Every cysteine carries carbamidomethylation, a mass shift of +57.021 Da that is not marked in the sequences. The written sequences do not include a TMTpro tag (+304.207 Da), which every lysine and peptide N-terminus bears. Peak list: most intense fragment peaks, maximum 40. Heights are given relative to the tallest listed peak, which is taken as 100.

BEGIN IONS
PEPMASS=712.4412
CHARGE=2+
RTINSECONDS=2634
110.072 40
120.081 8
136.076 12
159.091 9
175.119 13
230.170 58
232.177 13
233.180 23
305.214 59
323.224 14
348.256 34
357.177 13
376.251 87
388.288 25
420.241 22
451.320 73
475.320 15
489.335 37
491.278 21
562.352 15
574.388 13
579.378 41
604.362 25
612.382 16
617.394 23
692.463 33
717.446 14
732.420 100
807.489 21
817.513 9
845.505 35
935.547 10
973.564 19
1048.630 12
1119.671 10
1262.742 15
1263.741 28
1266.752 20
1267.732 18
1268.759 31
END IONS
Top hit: ALQDIQK - 0.99
PTMs: only the fixed ones | Precursor error: -0.9 ppm | Intensity explained: 57% | Bonds covered: 6 of 6 | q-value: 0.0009 | From protein: Early endosome antigen 1 (EEA1, Q15075) | Observed mass: 1422.868 Da | Residues whose order the peaks leave open: none
Identified fragments: 451.320 [y1], 579.378 [y2], 692.463 [y3], 807.489 [y4], 935.547 [y5], 1048.630 [y6], 376.251 [b1], 489.335 [b2], 617.394 [b3], 732.420 [b4], 845.505 [b5], 973.564 [b6], 562.352 [y2-NH3], 348.256 [a1], 817.513 [a5], 357.177 [internal-LQD], 305.214 [cleaved tag]

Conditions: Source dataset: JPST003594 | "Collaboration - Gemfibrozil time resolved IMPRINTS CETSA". In terms of species, the sample is from Homo sapiens. Recorded for this sample: strain: PC3; fraction: 12. The digesting enzyme was trypsin. Instrument = Q Exactive; fragmentation = HCD.